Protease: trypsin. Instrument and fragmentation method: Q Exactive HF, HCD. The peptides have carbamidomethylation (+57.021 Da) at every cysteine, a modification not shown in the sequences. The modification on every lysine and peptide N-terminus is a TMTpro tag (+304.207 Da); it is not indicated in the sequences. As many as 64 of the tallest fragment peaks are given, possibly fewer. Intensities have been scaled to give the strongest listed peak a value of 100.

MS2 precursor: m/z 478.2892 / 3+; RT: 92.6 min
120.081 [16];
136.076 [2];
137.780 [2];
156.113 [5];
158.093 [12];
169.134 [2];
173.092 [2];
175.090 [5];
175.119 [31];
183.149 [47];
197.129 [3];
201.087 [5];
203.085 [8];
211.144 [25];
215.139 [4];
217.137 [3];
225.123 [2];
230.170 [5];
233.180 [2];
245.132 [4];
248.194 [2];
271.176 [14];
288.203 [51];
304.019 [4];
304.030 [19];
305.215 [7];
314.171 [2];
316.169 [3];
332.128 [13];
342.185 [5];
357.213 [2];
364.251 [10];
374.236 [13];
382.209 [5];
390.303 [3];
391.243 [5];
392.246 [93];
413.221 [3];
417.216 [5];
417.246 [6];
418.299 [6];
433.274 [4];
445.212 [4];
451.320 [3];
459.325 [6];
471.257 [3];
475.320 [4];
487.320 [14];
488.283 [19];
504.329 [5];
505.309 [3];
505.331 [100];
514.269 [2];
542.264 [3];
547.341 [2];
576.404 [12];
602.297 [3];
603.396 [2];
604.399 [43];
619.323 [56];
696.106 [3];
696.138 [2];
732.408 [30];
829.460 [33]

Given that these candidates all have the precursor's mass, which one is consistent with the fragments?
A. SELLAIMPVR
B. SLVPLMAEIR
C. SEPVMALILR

B = SLVPLMAEIR. A count of matched b and y ions gives 2 for A, 10 for B and 3 for C.

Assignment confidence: confident, 99%
Fragment ions: 158.093 (y1-NH3); 169.134 (VP-CO internal); 173.092 (AE-CO internal); 175.090 (MA-CO internal); 175.119 (y1); 183.149 (PL-CO internal); 197.129 (VP internal); 201.087 (AE internal); 203.085 (MA internal); 211.144 (PL internal); 217.137 (LM-CO internal); 245.132 (LM internal); 271.176 (y2-NH3); 288.203 (y2); 305.215 (whole tag); 314.171 (AEI internal); 316.169 (LMA internal); 332.128 (MAE internal); 342.185 (PLM internal); 364.251 (a1); 392.246 (b1); 413.221 (PLMA internal); 417.246 (y3); 445.212 (LMAE internal); 471.257 (y4-NH3); 487.320 (b2-H2O); 488.283 (y4); 505.331 (b2); 542.264 (PLMAE internal); 576.404 (a3); 602.297 (y5-NH3); 604.399 (b3); 619.323 (y5); 732.408 (y6); 829.460 (y7)